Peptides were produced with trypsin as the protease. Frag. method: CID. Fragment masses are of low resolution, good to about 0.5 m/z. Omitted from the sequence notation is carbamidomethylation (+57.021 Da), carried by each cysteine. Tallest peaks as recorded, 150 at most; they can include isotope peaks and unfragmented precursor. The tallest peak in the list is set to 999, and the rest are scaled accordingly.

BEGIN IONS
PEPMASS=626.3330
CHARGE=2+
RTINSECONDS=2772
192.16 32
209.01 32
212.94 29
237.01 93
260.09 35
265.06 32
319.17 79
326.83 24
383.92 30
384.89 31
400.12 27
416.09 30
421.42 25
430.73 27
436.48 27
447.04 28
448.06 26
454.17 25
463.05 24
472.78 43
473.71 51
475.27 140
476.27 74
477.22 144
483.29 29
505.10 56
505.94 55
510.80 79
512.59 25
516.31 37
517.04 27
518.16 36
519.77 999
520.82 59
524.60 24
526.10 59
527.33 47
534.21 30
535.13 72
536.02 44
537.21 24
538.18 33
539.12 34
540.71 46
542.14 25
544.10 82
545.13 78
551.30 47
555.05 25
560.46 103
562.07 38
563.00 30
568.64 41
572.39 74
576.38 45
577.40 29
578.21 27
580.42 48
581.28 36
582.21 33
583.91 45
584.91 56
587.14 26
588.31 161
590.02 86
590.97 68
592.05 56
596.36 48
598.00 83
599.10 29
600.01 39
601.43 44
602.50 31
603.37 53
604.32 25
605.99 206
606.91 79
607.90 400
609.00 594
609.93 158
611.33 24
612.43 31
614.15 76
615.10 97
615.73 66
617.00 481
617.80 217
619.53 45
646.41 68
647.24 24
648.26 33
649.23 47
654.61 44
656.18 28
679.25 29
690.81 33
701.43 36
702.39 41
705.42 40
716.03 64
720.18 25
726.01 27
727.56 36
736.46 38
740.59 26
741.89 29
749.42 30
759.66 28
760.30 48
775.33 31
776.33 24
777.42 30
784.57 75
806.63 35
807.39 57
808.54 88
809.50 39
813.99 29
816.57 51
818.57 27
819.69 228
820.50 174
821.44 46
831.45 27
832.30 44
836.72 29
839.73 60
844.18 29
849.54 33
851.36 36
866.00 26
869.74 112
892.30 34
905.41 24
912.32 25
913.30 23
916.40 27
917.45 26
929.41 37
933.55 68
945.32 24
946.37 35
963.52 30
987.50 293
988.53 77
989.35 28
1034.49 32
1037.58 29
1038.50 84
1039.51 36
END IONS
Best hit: YTGNDLLGVTAK, probability 99%
Calculated monoisotopic mass: 1250.6507 Da
Error: +0.6 ppm
Intensity explained: 15%
Backbone bonds with an ion: 6 of 11
Order taken from the database: Y1-T2, G3-D5, G8-V9, A11-K12
Assignments: 319.17: y3 | 475.27: y5 | 588.31: y6 | 701.43: y7 | 987.50: y10 | 265.06: b2 | 777.42: b7 | 1034.49: b10 | 534.21: b5-NH3 | 237.01: a2 | 617.00: parent-H2O++ | 988.53: y10 isotope